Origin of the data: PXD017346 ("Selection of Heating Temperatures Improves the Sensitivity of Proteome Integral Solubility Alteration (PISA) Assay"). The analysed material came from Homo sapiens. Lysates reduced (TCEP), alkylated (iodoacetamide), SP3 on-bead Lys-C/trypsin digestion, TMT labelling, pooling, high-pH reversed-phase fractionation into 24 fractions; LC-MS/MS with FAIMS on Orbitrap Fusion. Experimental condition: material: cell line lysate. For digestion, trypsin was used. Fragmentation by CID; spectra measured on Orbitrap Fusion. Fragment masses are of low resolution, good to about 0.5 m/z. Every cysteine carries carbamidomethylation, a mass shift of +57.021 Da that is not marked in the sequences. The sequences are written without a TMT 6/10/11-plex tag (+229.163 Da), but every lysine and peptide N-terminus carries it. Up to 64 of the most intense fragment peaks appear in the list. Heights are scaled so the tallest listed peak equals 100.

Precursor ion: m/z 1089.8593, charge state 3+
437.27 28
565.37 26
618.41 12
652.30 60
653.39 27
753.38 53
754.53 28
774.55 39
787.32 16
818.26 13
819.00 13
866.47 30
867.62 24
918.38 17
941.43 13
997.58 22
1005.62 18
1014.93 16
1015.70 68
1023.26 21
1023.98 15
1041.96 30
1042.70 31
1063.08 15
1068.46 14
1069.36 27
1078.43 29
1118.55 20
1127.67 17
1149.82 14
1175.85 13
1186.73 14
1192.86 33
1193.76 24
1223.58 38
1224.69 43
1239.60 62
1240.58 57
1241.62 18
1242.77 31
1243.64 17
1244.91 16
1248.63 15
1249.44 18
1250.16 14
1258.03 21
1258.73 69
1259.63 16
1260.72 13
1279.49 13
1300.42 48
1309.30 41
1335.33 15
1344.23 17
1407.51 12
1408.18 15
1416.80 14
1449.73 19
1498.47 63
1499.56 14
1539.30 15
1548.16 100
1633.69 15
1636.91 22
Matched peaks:
y3 +YVR	437.27
y4 +Q	565.37
y5 +S	652.30
y6 +T	753.38
y7 +L	866.47
y8 +M	997.58
y11 +GST	1242.77
y17 2+	1014.93
y20 2+ +SSM(ox)	1175.85
b3 +PYQ	618.41
b5 +GV	774.55
b7 +GS	918.38
b8 +S	1005.62
b10 +SM(ox)	1239.60
b12 +PL	1449.73
b17 2+	1041.96
b21 2+	1258.03
y5 iso1	653.39
y6 iso1	754.53
b10 iso1	1240.58
y11 iso1	1243.64
Top hit: PYQGVGSSSM(ox)PLWDFQGSTMLTSQYVR (confidence 80%); or PYQGVGSSSMPLWDFQGSTM(ox)LTSQYVR (confidence 15%)
The peaks do not settle the modification site.
From protein: Vesicular integral-membrane protein VIP36 (LMAN2, Q12907)
Protein's organism: Homo sapiens
Measured neutral mass: 3266.556 Da